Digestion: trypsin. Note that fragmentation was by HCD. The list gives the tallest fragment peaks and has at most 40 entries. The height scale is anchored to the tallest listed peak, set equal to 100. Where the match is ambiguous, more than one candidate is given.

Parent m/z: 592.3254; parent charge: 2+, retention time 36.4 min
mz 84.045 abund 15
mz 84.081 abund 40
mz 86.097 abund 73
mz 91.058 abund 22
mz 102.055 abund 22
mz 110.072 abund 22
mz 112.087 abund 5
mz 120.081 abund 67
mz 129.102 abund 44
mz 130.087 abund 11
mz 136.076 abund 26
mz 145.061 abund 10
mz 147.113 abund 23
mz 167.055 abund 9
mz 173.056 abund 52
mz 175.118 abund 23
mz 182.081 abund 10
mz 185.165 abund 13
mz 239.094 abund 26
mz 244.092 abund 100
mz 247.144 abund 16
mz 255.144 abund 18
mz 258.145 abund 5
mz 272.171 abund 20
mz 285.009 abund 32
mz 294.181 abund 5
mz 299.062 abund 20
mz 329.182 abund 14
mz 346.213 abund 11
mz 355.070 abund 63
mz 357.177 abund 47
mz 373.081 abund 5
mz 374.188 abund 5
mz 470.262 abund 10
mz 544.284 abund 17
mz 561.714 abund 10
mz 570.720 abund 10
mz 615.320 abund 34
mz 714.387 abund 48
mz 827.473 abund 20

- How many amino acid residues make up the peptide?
  Number of residues: 11.

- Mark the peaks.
  E-H2O immonium: 84.045
L/I immonium: 86.097
E immonium: 102.055
R-NH3 immonium: 112.087
a1: 145.061
b1: 173.056
y1: 175.118
b2: 244.092
y2-NH3: 255.144
y2: 272.171
a3: 329.182
b3: 357.177
b4: 470.262
y5: 544.284
y6: 615.320
y7: 714.387
y8: 827.473

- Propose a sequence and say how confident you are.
  (carb)-EALLVANGTPR (confidence 0.99)

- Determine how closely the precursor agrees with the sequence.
  The deviation from the calculated m/z of 592.3251 is +0.5 ppm.

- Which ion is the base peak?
  Peak m/z 244.092 -> b2: the first 2 residues (EA), charge 1+.

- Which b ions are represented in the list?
  b1, b2, b3 and b4.

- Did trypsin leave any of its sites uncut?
  Zero missed sites.